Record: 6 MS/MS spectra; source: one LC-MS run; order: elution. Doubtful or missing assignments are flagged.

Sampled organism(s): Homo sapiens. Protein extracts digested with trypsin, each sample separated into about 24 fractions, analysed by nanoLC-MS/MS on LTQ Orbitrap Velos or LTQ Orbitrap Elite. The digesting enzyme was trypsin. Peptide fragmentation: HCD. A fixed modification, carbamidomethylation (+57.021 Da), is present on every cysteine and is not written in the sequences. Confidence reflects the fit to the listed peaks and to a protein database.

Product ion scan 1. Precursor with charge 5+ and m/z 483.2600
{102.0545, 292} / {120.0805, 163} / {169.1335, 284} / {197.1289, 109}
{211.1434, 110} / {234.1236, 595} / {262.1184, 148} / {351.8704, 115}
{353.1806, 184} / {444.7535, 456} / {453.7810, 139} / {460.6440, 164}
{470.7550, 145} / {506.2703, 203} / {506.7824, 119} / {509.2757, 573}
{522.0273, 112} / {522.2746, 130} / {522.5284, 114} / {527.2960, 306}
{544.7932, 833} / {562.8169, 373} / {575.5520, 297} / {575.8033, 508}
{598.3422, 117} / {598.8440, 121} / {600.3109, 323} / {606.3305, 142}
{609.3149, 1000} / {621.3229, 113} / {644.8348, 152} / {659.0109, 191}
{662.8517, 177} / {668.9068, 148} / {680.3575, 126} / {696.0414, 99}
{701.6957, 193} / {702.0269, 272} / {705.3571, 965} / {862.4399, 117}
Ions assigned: 102.0545 [imm. E] | 169.1335 [int(PV-CO)] | 197.1289 [int(PV)] | 211.1434 [b(2)] | 444.7535 [y(8)++] | 453.7810 [b(8)++] | 460.6440 [y(21)^5] | 509.2757 [y(9)++] | 527.2960 [b(9)++] | 544.7932 [y(10)++] | 562.8169 [b(10)++] | 598.3422 [b(11)++] | 598.8440 [b(11)++ 13C] | 600.3109 [y(11)-H2O++] | 609.3149 [y(11)++] | 621.3229 [y(17)+++] | 644.8348 [y(12)++] | 659.0109 [y(18)+++] | 662.8517 [b(12)++] | 680.3575 [y(13)++] | 701.6957 [y(19)+++] | 702.0269 [y(19)+++ 13C]
Possible peptides:
- LPVQLQRAM[+15.9949]AAEAEASREARAK [very high, 99%]
Share of listed intensity explained: 60%

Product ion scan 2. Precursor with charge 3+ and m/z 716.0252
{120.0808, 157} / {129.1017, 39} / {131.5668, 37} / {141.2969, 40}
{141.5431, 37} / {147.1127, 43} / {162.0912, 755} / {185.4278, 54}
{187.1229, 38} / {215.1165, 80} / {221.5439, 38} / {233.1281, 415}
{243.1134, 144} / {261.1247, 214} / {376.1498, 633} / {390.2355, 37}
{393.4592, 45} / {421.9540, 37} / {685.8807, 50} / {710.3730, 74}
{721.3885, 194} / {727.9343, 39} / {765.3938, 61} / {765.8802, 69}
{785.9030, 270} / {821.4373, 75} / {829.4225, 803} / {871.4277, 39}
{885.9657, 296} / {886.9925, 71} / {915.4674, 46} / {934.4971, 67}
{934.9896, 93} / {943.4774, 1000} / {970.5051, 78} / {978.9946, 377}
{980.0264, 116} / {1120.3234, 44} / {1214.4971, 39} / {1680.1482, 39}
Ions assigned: 120.0808 [imm. F] | 129.1017 [y(1)-H2O] | 147.1127 [y(1)] | 162.0912 [a(1)] | 233.1281 [a(2)] | 243.1134 [b(2)-H2O] | 261.1247 [b(2)] | 376.1498 [b(3)] | 721.3885 [y(13)++] | 785.9030 [y(14)++] | 829.4225 [y(15)++] | 885.9657 [y(16)++] | 943.4774 [y(17)++] | 978.9946 [y(18)++]
Possible peptides:
- [+42.0106]-FADLSEAANRNNDALRQAK [high, 90%]
Share of listed intensity explained: 79%

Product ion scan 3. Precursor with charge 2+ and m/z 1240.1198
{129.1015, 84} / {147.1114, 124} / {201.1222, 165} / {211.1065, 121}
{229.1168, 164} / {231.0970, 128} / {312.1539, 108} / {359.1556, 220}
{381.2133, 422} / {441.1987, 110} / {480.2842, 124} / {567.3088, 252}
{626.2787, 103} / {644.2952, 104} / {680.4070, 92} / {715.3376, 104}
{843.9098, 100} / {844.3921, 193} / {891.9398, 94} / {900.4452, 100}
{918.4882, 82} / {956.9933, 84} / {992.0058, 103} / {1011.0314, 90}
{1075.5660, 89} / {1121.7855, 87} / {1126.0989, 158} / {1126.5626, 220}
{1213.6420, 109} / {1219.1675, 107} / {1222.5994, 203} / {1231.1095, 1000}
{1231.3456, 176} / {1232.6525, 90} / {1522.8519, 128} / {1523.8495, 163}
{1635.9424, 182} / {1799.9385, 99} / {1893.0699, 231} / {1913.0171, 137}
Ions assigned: 129.1015 [y(1)-H2O] | 147.1114 [y(1)] | 201.1222 [a(2)] | 211.1065 [b(2)-H2O] | 229.1168 [b(2)] | 231.0970 [int(TE)] | 312.1539 [b(3)-H2O] | 381.2133 [y(3)] | 441.1987 [b(4)-H2O] | 480.2842 [y(4)] | 567.3088 [y(5)] | 626.2787 [b(6)-H2O] | 644.2952 [b(6)] | 680.4070 [y(6)] | 715.3376 [b(7)] | 900.4452 [b(16)++] | 918.4882 [y(16)++] | 1011.0314 [y(18)++] | 1075.5660 [y(19)++] | 1231.1095 [precursor-H2O++]
Possible peptides:
- [+42.0106]-SVTEQGAELSNEERNLLSVAYK [high, 90%]
Share of listed intensity explained: 55%

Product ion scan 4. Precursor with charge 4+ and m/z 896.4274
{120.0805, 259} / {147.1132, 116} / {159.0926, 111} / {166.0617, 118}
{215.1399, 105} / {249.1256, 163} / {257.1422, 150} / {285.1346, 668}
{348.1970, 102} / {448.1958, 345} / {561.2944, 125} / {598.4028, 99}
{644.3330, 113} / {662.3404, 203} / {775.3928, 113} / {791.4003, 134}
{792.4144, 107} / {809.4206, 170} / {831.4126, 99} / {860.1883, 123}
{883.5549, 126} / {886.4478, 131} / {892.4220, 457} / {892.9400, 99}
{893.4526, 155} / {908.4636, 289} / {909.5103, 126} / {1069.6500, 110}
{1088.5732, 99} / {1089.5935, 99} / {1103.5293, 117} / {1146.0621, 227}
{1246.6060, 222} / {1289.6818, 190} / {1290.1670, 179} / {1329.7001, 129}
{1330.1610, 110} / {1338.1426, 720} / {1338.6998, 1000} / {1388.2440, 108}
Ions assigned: 120.0805 [imm. F] | 147.1132 [y(1)] | 159.0926 [imm. W] | 215.1399 [int(LT)] | 249.1256 [int(TF)] | 257.1422 [a(2)] | 285.1346 [b(2)] | 448.1958 [b(3)] | 598.4028 [y(5)] | 662.3404 [b(5)] | 791.4003 [b(6)-H2O] | 892.4220 [y(22)+++] | 908.4636 [b(7)] | 1146.0621 [y(18)++] | 1338.1426 [y(22)++]
Possible peptides:
- FHYLTFVPSAEDFYDCRVEHWGLDQPLLK [high, 90%]
Share of listed intensity explained: 50%

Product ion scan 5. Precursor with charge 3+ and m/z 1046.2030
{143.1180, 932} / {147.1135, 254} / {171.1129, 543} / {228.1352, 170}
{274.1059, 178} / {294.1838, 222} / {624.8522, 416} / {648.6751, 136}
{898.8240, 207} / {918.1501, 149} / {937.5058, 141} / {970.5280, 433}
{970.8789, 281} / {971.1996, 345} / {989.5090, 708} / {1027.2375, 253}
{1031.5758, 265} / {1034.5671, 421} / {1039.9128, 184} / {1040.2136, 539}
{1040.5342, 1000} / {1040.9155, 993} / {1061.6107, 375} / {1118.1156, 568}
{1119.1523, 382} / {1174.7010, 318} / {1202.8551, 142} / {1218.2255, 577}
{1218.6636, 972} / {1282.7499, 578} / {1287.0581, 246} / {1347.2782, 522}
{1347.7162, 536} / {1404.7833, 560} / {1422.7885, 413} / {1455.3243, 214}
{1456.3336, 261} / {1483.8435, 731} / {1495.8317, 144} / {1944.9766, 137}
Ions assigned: 143.1180 [a(2)] | 147.1135 [y(1)] | 171.1129 [b(2)] | 228.1352 [b(3)] | 274.1059 [int(GTD)] | 294.1838 [y(2)] | 989.5090 [y(27)+++] | 1031.5758 [y(9)-H2O] | 1040.2136 [precursor-H2O+++] | 1040.5342 [precursor-NH3+++] | 1118.1156 [y(20)++]
Possible peptides:
- GLGTDEESILTLLTSRSN[+0.9840]AQRQEISAAFK [very low, 35%]
- GLGTDEESILTLLTSRSNAQRQ[+0.9840]EISAAFK [very low, 10%]
- GLGTDEESILTLLTSRSNAQ[+0.9840]RQEISAAFK [very low, 10%]

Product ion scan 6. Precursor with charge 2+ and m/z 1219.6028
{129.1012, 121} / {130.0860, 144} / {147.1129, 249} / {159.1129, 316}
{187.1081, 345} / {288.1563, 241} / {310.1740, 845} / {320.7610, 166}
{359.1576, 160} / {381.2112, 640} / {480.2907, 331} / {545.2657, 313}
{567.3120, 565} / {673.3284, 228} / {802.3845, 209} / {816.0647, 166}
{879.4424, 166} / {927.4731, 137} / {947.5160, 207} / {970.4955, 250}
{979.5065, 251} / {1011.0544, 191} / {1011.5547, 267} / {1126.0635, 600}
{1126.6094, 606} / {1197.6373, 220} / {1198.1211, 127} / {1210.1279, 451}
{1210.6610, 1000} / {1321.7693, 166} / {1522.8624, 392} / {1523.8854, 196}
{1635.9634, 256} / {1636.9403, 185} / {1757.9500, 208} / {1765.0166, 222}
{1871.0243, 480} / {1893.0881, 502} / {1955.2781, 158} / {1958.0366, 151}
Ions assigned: 129.1012 [y(1)-H2O] | 130.0860 [y(1)-NH3] | 147.1129 [y(1)] | 159.1129 [a(2)] | 187.1081 [b(2)] | 288.1563 [b(3)] | 310.1740 [y(2)] | 359.1576 [int(TEQ)] | 381.2112 [y(3)] | 480.2907 [y(4)] | 545.2657 [b(5)] | 567.3120 [y(5)] | 673.3284 [b(7)] | 1126.0635 [y(20)++] | 1210.1279 [precursor-H2O++]
Possible peptides:
- SVTEQGAELSNEERNLLSVAYK isolated at M+1 [moderate, 70%]
- SVTEQGAELSNEERN[+0.9840]LLSVAYK [very low, 15%]